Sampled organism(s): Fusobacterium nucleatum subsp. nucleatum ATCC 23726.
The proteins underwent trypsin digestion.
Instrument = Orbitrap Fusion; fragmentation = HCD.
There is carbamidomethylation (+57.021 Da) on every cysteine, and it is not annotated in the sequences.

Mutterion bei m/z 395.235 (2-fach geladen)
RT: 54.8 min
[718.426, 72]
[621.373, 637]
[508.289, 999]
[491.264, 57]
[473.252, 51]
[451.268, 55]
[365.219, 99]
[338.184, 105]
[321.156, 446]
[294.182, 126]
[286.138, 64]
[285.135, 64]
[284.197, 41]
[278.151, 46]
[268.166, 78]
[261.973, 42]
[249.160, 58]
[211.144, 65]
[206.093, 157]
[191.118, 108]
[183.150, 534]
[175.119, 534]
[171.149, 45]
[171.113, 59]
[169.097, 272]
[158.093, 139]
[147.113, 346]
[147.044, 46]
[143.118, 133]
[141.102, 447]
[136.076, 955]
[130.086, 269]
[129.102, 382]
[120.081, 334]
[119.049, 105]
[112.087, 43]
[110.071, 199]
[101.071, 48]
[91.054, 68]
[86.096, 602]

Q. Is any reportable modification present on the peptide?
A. No, none.

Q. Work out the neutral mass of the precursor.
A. 788.455 Da, where the mass equals 2 times (m/z − 1.00728).

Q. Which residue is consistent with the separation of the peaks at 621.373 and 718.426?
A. The observed gap, 97.053, agrees with the residue mass of proline (P), 97.053.

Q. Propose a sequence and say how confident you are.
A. APIGIYR
Confidence: secure, 99%

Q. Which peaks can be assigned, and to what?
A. 508.289 y4; 136.076 immonium Y; 621.373 y5; 86.096 immonium L/I; 175.119 y1; 183.150 internal PI-28; 141.102 a2; 321.156 y2-17; 169.097 b2; 158.093 y1-17; 143.118 internal IG-28; 338.184 y2; 268.166 internal PIG; 718.426 y6; 211.144 internal PI; 171.113 internal IG; 491.264 y4-17; 451.268 y3; 112.087 immonium R-17; 284.197 internal IGI

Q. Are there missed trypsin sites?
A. No missed cleavages.

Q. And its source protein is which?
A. Periplasmic binding protein (HMPREF0397_0124, D5RA89), residues 280 to 286.